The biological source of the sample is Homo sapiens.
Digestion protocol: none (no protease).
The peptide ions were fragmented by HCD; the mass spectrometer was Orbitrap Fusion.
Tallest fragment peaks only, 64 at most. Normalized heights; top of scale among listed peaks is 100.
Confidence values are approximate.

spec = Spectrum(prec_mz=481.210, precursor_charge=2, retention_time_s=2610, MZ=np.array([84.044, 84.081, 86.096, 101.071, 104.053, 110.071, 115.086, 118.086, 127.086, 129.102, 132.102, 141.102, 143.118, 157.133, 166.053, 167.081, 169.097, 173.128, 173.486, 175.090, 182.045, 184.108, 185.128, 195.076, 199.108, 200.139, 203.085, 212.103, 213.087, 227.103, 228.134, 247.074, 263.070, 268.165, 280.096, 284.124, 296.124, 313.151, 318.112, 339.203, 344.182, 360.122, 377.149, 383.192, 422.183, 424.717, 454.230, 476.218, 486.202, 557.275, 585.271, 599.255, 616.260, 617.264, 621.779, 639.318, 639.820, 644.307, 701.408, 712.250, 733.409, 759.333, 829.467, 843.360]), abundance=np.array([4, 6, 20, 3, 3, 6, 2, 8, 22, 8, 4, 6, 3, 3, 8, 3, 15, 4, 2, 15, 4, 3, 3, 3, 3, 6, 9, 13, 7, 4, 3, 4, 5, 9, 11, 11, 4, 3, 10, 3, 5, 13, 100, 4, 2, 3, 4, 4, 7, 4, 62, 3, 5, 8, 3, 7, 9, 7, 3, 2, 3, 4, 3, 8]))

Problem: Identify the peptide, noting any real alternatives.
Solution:
- AMDPAVPNM(ox), secure

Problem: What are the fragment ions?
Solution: 104.053 is M immonium | 141.102 is int(PA-CO) | 166.053 is y_1 | 169.097 is int(PA) | 175.090 is a_2 | 184.108 is int(PN-CO) | 203.085 is b_2 | 212.103 is int(PN) | 213.087 is int(DP) | 247.074 is int(MD) | 263.070 is y_2-NH3 | 268.165 is int(PAV) | 280.096 is y_2 | 284.124 is int(DPA) | 313.151 is y_3-CH4SO | 318.112 is b_3 | 360.122 is y_3-NH3 | 377.149 is y_3 | 383.192 is int(DPAV) | 476.218 is y_4 | 486.202 is b_5 | 557.275 is a_6 | 585.271 is b_6 | 644.307 is y_6 | 759.333 is y_7

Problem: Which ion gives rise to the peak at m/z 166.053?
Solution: That peak, m/z 166.053, is y_1: the last residue (M), charge 1+.

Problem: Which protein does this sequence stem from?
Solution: Protein diaphanous homolog 1 (DIAPH1, O60610), residues 247 to 255.

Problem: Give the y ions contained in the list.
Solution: y1, y2, y3, y4, y6 and y7.

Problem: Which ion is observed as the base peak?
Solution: At m/z 377.149: y_3, corresponding to the last 3 residues (PNM), charge 1+.